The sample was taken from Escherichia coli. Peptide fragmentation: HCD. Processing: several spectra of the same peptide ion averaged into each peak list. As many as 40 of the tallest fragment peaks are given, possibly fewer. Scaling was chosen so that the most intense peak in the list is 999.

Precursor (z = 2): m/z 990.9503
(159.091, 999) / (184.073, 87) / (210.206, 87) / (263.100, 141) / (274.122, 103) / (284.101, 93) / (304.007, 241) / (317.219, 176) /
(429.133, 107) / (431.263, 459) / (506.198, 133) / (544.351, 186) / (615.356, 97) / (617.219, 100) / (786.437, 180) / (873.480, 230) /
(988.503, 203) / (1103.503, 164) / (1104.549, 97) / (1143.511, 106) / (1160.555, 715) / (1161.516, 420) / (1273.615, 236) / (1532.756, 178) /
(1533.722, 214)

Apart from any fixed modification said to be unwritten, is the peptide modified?
No.

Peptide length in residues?
Residue count: 19.

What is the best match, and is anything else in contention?
FDWGSDLGDDSGNAINGIK (prob. 99%)

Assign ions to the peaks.
y3	317.219
y4	431.263
y5	544.351
y8	786.437
y9	873.480
y10	988.503
y11	1103.503
y12	1160.555
y13	1273.615
y16	1532.756
b2	263.100
b4	506.198
y12-NH3	1143.511
immonium W	159.091

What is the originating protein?
Nucleoside-specific channel-forming protein Tsx (tsx, P0A927), residues 211 to 229.

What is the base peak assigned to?
m/z 159.091 is assigned as immonium W, that is, the immonium ion of tryptophan.

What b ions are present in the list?
b2 and b4.